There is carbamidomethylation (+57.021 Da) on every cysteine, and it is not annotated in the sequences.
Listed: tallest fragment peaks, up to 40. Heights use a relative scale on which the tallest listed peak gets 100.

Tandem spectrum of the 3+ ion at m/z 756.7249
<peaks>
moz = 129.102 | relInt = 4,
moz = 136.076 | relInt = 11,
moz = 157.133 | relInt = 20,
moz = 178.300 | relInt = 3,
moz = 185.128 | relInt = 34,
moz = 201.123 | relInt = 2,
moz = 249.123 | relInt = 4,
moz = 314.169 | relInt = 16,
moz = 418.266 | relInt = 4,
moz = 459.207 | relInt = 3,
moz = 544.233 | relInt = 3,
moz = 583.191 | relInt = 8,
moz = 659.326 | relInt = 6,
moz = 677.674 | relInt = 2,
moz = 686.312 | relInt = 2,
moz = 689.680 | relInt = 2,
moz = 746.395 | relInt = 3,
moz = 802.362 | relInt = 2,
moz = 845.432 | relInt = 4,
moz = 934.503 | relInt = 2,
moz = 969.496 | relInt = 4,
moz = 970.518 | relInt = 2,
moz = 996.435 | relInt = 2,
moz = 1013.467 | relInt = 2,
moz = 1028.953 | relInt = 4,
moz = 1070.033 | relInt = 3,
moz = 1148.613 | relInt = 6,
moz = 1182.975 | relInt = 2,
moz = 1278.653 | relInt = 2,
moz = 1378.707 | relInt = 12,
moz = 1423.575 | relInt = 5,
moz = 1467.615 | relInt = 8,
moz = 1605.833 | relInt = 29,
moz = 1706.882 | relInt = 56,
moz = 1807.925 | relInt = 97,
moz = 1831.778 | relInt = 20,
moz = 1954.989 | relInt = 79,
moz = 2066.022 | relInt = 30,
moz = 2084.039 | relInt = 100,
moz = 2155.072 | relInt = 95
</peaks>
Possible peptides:
#1 IAEFTTNLTEEEEKSKSLAK (0.99)
PTMs: none; Formula: C98H162N24O37; Monoisotopic mass: 2267.1533 Da; Share of listed intensity explained: 86%; Species: Homo sapiens
Fragment assignments:
- y1-18, 129.102
- a2, 157.133
- b2, 185.128
- y2-17, 201.123
- int(FT), 249.123
- b3, 314.169
- y4, 418.266
- y13^2, 746.395
- y15-17^2, 845.432
- y17-17^2, 969.496
- y10, 1148.613
- y12, 1378.707
- y14, 1605.833
- y15, 1706.882
- y16, 1807.925
- y17, 1954.989
- y18-18, 2066.022
- y18, 2084.039
- y19, 2155.072

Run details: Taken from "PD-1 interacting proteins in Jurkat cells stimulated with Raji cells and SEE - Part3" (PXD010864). organism=Homo sapiens. Experimental condition: strain: Jurkat T cells with Raji B cells; material: cell lysate; extract: Strep-Tactin affinity purification of PD-1 complexes. Cleavage enzyme: trypsin. Instrument: Orbitrap Fusion Lumos. The software merged each recognised isotope cluster into one peak at charge 1.